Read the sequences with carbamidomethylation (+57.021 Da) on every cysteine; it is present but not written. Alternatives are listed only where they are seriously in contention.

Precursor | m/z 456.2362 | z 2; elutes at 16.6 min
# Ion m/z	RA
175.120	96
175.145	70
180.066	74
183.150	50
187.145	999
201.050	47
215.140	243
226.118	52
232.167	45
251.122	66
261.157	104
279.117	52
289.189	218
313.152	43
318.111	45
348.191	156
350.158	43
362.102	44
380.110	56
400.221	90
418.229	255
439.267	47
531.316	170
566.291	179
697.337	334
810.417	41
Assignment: TLMFASNK
Confidence in the match: secure, 99%
Modifications: none
Molecular formula: C40H66N10O12S
Theoretical neutral mass: 910.4582 Da
Precursor mass error: -0.4 ppm
Matched intensity: 60%
Backbone bonds with an ion: 5 of 7
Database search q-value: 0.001
Residues the ladder does not order: F4-A5, N7-K8
Peak assignments: a2 = 187.145, b2 = 215.140, internal-MF-CO = 251.122, y2 = 261.157, internal-MF = 279.117, y3 = 348.191, y5 = 566.291, y6 = 697.337, y7 = 810.417

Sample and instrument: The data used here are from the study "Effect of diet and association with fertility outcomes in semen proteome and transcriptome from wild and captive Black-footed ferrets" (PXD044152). Biological source: Mustela nigripes. The proteins underwent trypsin digestion.